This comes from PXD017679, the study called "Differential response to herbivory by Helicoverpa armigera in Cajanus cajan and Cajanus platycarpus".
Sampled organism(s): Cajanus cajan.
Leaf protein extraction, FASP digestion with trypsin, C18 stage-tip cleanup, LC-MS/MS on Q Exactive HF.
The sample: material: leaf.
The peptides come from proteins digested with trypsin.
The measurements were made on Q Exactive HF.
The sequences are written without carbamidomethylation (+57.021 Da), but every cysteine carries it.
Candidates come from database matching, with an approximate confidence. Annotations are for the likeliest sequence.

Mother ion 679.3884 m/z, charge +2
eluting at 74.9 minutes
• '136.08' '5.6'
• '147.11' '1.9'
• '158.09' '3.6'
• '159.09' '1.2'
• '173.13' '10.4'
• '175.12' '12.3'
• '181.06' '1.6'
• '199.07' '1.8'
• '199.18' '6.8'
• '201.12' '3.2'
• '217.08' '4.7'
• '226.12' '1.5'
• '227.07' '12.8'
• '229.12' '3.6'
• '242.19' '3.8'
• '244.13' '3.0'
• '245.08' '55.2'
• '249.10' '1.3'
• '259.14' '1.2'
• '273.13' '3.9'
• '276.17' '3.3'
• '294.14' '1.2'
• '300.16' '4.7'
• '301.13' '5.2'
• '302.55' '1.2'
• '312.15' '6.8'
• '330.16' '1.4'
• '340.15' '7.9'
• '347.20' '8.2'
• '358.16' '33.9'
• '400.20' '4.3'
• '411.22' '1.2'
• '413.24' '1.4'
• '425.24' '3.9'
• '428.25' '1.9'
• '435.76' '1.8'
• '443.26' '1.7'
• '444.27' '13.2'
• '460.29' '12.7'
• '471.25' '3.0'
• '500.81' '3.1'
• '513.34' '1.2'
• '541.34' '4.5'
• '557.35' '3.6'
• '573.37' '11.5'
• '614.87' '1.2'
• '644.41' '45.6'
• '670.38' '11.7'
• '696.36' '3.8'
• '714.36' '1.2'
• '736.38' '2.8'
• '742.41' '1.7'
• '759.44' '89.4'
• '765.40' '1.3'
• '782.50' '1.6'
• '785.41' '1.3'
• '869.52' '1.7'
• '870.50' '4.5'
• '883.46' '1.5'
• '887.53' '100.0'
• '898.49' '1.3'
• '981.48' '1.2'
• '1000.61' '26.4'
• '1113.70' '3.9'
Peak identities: 175.12 y1 +R, 276.17 y2 +T, 347.20 y3 +A, 460.29 y4 +I, 573.37 y5 +L, 644.41 y6 +A, 759.44 y7 +D, 887.53 y8 +K, 444.27 y8++, 1000.61 y9 +I, 500.81 y9++, 1113.70 y10 +L, 557.35 y10++, 614.87 y11++ +D, 245.08 b2 +ED, 358.16 b3 +L, 471.25 b4 +I, 714.36 b6 +KD, 785.41 b7 +A, 898.49 b8 +L, 158.09 y1-NH3, 259.14 y2-NH3, 443.26 y4-NH3, 742.41 y7-NH3, 869.52 y8-H2O, 870.50 y8-NH3, 435.76 y8-NH3++, 227.07 b2-H2O, 340.15 b3-H2O, 696.36 b6-H2O, 217.08 a2, 330.16 a3, 670.38 prec-H2O++, 201.12 DL-CO internal, 229.12 DL internal, 242.19 IK internal, 244.13 KD internal, 300.16 DAL internal, 413.24 DALI internal, 428.25 IKDA internal
Putative IDs:
* EDLIKDALIATR: confident, 99%
Molecular formula: C59H104N16O20
Theoretical neutral mass: 1356.7613 Da
Bonds covered: 11 of 11
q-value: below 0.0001
Order not fixed by the main ion series: none